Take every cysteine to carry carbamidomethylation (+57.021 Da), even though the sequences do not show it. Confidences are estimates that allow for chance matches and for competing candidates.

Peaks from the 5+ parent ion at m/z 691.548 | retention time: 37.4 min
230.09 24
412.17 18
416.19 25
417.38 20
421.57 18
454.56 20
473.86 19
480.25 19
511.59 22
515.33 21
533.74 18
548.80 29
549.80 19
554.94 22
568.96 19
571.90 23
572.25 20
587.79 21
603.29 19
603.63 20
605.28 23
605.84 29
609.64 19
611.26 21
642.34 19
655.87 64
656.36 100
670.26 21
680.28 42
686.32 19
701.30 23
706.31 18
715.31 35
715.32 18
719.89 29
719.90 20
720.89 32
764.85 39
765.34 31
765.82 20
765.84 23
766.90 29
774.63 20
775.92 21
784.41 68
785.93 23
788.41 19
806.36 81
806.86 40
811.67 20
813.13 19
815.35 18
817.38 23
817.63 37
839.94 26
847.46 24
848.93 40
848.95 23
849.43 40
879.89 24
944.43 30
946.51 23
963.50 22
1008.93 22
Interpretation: AVEECHGKFIEEVTQEEQTLYVQRFQKK
Reliability: 0.90
Mods: only the fixed ones | Bonds covered: 5 of 27 | Protein match: Polyadenylate-binding protein (PABP1D, A0AA51UD16) | Position in protein: 239-266 | Observed mass: 3452.704 Da | Order taken from the database: A1-V13, Q15-E16, E17-Q18, T19-Q23, R24-K28
Matched peaks:
655.87 y10++
706.31 y5+
715.31 b12++ or b18+++
764.85 b13++
784.41 y12++
806.36 b14-H2O++
815.35 b14++
848.93 y13++ or y20+++
944.43 b16++
963.50 y15++

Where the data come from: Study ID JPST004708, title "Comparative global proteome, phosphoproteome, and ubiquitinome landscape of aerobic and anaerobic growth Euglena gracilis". Sampled organism(s): Euglena gracilis. Sample details: strain: NIES-48; material: cells; treatment: aerobic; medium: nitrogen-free modified Cramer-Myers medium pH 3.5; extract: K-epsilon-GG ubiquitin remnant peptide enrichment; method: timsTOF HT, 60 min gradient, DDA. The protease here was trypsin. The fragment scans are low resolution (about ±0.5 m/z).